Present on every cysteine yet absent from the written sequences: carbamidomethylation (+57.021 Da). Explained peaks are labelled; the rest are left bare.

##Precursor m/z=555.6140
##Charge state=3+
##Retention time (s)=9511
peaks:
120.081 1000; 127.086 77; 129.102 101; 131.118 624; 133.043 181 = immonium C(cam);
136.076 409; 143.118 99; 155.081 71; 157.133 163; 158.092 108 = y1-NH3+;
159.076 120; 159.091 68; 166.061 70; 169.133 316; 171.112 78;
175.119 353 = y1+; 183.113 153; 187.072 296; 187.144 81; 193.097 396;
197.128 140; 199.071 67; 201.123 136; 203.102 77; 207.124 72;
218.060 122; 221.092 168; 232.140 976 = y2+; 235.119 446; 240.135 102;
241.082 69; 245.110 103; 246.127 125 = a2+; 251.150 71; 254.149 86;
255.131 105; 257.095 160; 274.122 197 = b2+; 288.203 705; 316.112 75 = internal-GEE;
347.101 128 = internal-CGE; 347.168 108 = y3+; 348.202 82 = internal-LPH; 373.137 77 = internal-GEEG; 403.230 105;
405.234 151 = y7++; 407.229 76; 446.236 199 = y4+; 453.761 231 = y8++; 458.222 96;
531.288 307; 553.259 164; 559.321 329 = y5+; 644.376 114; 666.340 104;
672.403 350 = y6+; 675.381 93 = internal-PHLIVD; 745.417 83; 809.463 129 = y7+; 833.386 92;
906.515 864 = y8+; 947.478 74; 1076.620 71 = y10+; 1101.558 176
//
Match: LCGEEGLPHLIVDGR
ID confidence: 0.90
Modifications: only the fixed ones
Calculated monoisotopic mass: 1663.8352 Da
Error: -9.0 ppm
Share of listed intensity explained: 37%
Bonds covered: 10 of 14
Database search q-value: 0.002
Cleavage: one end was not made by the enzyme

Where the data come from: The sample was taken from Phormidium sp. OSCR. Digestion protease: trypsin. These are HCD spectra acquired on Q Exactive.